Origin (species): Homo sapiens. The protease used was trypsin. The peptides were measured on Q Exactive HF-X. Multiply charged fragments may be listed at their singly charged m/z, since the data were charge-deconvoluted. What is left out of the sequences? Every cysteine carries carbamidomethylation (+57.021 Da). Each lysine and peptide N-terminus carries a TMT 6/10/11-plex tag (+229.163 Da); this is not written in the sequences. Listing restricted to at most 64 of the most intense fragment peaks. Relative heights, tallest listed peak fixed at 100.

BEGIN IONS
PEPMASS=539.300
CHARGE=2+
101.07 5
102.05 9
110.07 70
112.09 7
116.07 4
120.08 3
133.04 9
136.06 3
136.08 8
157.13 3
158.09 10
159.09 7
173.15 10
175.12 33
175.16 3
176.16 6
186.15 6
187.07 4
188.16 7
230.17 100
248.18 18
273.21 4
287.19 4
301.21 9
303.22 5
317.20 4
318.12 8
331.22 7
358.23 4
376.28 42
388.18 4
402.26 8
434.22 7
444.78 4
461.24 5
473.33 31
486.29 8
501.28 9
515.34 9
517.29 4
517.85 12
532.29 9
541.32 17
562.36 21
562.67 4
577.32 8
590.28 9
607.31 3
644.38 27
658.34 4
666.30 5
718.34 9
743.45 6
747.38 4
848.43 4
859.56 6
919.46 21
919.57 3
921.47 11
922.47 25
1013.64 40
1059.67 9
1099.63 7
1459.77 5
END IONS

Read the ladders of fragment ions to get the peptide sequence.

Precursor m/z = 539.300, charge = 2+, neutral mass = 1076.585 Da.

y series read C-terminus first; origin at water plus a proton (19.018):
y1 175.12: +156.10 = R
y3 434.22: +259.10 = maybe C(+57.02) + V, or M + Q; order not shown
y 747.38: +313.16 = an unassigned stretch
Subtract the last y ion from the whole peptide (MH+): 330.21 = T with the terminal +229.16

b ions, from the N-terminus, starting at a proton (1.007):
b1 331.22: +330.21 = T with the terminal +229.16
b2 402.26: +71.04 = A
b3 515.34: +113.08 = L/I
b4 644.38: +129.04 = E
b5 743.45: +99.07 = V
The gap from the last b ion to the whole peptide (MH+, less water) is 316.13, which corresponds to maybe C(+57.02) + R; order not shown

Between the cleavages of b 743.45 and y 175.12, by the precursor mass: 160.03 = C(+57.02)

The match is TALEVCR (calculated mass 1076.585 Da). The masses do not tell L from I, so that choice is not read from the ladders.

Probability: 95%
Annotated peaks: 230.17 -> whole tag; 175.12 -> y1; 644.38 -> b4; 158.09 -> y1-17; 515.34 -> b3; 102.05 -> imm(E); 133.04 -> imm(C(cam)); 402.26 -> b2; 318.12 -> y2-17; 331.22 -> b1; 434.22 -> y3; 112.09 -> imm(R-17); 743.45 -> b5; 303.22 -> a1; 658.34 -> y5-18; 747.38 -> y6